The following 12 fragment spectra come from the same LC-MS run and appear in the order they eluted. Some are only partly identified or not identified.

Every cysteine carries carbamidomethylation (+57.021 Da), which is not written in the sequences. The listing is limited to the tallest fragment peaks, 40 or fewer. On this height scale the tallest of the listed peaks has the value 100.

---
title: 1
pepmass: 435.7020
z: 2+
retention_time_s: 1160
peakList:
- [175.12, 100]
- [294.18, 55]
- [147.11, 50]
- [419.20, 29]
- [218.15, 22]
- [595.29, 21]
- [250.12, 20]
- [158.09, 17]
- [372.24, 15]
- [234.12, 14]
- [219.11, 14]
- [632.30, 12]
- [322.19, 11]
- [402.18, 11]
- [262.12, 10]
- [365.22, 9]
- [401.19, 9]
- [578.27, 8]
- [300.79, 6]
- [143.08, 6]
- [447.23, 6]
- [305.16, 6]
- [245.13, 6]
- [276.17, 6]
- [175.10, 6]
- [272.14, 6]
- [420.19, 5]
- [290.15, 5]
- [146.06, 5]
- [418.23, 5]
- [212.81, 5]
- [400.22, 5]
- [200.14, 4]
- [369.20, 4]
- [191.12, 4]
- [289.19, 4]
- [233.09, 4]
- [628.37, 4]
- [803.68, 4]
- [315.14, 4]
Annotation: none
Matches: unidentified

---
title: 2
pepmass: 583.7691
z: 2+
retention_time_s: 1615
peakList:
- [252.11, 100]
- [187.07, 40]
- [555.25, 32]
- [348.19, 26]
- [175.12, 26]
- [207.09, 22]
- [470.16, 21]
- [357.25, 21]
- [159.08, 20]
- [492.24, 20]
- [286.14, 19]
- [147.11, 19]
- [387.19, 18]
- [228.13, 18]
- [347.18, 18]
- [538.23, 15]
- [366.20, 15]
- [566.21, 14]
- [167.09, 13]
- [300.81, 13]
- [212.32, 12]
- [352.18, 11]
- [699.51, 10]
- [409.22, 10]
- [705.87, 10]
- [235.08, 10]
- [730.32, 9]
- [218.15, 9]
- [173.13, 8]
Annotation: none
Matches: no confident match

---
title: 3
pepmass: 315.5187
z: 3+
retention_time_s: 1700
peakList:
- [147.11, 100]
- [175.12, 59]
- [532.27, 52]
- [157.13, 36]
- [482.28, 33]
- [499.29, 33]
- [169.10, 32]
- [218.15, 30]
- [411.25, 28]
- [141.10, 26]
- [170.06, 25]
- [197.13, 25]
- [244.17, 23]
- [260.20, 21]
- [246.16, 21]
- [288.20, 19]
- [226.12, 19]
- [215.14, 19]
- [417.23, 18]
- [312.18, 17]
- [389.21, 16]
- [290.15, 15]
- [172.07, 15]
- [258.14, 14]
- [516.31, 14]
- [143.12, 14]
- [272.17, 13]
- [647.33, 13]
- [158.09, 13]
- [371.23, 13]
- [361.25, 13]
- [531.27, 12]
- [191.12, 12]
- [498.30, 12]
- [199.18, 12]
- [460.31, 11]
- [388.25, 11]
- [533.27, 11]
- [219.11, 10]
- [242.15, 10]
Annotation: none
Matches: unknown

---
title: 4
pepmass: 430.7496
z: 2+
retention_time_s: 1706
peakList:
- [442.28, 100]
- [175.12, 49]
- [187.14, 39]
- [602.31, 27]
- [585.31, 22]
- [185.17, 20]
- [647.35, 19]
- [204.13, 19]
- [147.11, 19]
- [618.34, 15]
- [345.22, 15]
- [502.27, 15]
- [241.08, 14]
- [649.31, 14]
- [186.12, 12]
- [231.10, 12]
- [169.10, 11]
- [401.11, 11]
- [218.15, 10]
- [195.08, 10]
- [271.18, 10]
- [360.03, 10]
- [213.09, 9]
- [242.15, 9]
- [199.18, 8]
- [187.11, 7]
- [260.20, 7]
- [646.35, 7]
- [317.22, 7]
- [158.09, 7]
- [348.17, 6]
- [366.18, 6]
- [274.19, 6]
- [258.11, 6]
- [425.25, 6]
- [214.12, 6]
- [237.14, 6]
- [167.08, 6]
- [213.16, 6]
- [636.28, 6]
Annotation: none
Matches: no peptide assigned

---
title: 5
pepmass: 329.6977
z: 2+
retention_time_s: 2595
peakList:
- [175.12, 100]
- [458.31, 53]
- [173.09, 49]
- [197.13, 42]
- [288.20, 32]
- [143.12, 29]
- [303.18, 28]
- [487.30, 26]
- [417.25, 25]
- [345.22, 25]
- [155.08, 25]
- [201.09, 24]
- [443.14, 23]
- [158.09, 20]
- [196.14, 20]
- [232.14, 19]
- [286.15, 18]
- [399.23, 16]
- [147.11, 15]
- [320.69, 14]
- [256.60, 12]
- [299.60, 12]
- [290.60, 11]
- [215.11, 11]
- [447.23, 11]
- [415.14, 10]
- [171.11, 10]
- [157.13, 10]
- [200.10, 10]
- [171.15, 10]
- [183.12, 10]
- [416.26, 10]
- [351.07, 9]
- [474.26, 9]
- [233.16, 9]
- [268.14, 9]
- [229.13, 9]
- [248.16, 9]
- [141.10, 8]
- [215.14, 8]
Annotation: none
Matches: not identified

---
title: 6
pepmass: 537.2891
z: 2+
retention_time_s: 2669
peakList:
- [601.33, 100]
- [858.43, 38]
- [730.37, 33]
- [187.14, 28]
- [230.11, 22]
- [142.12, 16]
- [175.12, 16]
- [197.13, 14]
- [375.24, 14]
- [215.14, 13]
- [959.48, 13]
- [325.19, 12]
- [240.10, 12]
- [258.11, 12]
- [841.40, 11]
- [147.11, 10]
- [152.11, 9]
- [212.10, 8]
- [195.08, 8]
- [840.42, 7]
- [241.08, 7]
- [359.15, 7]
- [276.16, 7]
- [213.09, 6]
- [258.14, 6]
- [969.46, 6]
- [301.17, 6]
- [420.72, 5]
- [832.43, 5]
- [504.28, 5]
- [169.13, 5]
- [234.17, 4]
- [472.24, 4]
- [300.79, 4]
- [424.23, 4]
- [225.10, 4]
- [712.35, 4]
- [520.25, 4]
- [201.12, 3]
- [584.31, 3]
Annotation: 175.12 [y1] | 375.24 [y3] | 504.28 [y4] | 601.33 [y5] | 301.17 [y5^2] | 730.37 [y6] | 858.43 [y7] | 959.48 [y8] | 215.14 [b2] | 472.24 [b4] | 584.31 [y5-NH3] | 840.42 [y7-H2O] | 841.40 [y7-NH3] | 420.72 [y7-H2O^2] | 197.13 [b2-H2O] | 325.19 [b3-H2O] | 187.14 [a2] | 201.12 [internal-SI] | 212.10 [internal-TQ-H2O] | 230.11 [internal-TQ] | 240.10 [internal-QE-H2O] | 258.11 [internal-QE] | 359.15 [internal-TQE]
Matches:
#1 LTQEPESIR picked at isotope +1 | 90%

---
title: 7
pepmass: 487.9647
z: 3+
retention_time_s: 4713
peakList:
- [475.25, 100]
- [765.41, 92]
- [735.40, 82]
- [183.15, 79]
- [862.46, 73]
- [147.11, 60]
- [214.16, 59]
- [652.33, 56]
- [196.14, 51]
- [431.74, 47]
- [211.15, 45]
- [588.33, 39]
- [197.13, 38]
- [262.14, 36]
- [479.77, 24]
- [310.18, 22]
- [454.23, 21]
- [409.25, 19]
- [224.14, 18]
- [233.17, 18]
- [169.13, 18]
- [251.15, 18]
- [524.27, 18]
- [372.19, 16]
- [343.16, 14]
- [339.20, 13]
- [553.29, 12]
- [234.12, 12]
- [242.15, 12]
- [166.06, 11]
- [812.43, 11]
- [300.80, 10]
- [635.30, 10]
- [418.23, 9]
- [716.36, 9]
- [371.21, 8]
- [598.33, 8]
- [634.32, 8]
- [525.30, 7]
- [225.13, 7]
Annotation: none
Matches: no confident match

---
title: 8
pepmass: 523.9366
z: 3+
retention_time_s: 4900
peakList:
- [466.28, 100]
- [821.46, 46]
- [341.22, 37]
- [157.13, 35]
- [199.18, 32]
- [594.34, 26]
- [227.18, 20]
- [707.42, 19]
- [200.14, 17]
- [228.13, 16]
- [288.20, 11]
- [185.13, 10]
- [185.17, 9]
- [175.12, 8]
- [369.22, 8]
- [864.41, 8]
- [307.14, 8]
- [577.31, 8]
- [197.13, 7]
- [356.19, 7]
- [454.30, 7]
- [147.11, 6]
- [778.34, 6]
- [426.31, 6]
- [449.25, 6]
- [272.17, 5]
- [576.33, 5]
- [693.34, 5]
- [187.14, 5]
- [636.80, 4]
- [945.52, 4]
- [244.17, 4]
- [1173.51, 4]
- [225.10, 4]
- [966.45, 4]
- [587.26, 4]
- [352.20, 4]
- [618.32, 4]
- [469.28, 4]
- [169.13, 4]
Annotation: 175.12 [y1] | 272.17 [y2] | 369.22 [y3] | 466.28 [y4] | 352.20 [y3-NH3] | 449.25 [y4-NH3]
Matches:
#1 GLPPSM(+15.99)ERGYPPPR | 60%

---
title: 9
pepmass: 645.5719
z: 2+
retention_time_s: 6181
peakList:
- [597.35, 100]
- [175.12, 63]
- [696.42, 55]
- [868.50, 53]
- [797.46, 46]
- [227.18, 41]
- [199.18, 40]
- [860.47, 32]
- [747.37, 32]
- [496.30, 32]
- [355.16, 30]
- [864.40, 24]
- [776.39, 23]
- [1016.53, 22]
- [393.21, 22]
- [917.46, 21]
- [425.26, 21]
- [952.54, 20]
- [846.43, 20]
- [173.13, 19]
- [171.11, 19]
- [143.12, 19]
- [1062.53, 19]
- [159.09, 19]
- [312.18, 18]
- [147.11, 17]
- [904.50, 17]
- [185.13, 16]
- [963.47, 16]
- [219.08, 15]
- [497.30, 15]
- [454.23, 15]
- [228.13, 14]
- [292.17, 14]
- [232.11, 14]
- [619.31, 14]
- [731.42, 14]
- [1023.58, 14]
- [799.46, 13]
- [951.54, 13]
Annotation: none
Matches: unknown

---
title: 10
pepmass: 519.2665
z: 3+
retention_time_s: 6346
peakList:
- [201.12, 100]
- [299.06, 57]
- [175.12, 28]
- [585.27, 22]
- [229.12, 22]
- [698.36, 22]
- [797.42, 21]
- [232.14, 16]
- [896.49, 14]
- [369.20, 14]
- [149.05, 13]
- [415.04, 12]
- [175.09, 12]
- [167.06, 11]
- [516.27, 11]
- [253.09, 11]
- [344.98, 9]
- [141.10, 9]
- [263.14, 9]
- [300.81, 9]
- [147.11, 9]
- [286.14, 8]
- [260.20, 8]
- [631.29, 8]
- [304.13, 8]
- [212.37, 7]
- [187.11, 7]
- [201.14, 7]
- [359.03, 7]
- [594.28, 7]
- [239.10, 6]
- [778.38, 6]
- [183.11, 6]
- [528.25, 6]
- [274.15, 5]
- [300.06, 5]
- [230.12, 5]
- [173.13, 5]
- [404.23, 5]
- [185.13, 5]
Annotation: 175.12 [y1] | 232.14 [y2] | 369.20 [y3] | 585.27 [y5] | 698.36 [y6] | 201.12 [b2] | 183.11 [b2-H2O] | 173.13 [a2]
Matches:
#1 SLLSSPLCLESHGR | 80%

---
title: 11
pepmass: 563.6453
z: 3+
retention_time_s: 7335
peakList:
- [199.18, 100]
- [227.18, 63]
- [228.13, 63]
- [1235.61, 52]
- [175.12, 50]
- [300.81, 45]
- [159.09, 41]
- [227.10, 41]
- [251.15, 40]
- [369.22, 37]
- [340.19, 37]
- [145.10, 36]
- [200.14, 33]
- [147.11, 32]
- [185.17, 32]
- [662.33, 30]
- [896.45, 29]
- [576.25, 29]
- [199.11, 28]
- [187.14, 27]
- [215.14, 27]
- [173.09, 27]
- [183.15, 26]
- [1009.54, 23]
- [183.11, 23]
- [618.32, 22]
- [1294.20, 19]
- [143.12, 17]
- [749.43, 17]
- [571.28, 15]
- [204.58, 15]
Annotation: 175.12 [y1] | 896.45 [y7] | 1009.54 [y8] | 618.32 [y10^2] | 227.18 [b2] | 199.18 [a2] | 340.19 [internal-LPE]
Matches:
#1 ILNLPELIDDSKYR | 90%

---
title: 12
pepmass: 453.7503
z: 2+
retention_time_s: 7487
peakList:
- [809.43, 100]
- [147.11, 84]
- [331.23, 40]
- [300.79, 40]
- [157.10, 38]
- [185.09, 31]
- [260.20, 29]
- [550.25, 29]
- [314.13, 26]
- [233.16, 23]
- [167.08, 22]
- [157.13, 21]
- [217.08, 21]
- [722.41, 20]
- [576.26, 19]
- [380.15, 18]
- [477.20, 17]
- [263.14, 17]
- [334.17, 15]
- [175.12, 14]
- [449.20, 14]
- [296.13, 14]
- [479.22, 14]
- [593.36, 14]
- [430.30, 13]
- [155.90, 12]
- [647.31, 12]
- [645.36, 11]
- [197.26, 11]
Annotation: none
Matches: no confident match

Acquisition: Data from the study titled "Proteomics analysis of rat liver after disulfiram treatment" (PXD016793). Taxon: Rattus norvegicus. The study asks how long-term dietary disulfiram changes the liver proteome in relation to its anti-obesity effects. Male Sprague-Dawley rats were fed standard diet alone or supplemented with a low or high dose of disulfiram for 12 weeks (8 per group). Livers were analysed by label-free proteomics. Recorded for this sample: strain: Sprague-Dawley; material: liver; treatment: none (standard diet alone); dose: 0 mg/kg body weight; medium: standard diet; time: 12 weeks. Proteins were proteolysed with trypsin. Acquisition details: instrument Q Exactive, fragmentation HCD.